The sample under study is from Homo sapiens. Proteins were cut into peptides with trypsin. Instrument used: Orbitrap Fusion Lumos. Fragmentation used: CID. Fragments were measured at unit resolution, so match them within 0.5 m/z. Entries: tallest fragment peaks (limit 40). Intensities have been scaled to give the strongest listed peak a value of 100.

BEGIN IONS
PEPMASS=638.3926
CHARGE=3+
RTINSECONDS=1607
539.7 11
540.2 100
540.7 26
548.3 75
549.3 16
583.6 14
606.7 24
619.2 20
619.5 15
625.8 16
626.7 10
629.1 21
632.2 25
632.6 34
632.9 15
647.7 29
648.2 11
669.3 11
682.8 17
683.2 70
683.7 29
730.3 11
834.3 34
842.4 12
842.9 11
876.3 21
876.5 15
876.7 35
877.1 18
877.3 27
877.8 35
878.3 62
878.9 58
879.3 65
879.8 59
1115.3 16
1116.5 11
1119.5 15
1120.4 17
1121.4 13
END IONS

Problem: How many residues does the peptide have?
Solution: Number of residues: 9.

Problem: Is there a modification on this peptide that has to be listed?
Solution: Yes, a TMTpro tag on the N-terminus, a TMTpro tag on K1 and a TMTpro tag on K9.

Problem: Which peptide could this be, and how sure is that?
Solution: [TMTpro]-K[TMTpro]LNDSQAPK[TMTpro] (0.95)

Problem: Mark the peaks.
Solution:
* 548.3 = y2
* 619.2 = y3
* 834.3 = y5
* 540.2 = b4^2
* 583.6 = b5^2
* 647.7 = b6^2
* 683.2 = b7^2
* 632.6 = p-H2O^3
* 549.3 = y2+i